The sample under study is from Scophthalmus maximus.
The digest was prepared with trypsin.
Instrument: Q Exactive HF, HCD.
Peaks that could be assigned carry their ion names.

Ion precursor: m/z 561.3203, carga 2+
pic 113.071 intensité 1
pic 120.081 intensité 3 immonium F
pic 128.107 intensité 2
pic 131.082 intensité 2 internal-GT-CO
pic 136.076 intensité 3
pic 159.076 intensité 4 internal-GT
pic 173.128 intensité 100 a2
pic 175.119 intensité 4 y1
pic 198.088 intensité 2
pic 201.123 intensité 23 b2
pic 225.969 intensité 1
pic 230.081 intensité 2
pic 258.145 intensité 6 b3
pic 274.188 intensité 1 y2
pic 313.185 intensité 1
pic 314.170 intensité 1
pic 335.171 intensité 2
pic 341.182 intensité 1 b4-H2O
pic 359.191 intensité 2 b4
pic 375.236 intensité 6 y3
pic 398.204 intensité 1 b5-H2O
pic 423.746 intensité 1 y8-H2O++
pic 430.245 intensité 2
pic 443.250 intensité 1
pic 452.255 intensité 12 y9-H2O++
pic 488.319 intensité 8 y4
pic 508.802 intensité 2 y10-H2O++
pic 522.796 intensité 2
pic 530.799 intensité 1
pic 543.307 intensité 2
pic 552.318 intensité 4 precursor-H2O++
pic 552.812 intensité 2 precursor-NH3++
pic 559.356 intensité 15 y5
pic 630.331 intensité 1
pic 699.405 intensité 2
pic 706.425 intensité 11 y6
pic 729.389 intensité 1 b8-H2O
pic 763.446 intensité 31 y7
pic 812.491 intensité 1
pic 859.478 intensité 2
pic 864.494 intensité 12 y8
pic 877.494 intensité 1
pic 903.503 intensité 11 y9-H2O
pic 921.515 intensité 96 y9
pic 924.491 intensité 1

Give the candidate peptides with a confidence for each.
SIGTGFALTVR
Match confidence: confident

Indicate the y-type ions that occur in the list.
y1, y2, y3, y4, y5, y6, y7, y8 and y9.

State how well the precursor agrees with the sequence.
Theoretical m/z 561.3193; mass error +1.8 ppm.

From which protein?
L-lactate dehydrogenase (LDHB, A0A8D3D682), residues 96 to 106 (other genes whose proteins hold it: 2).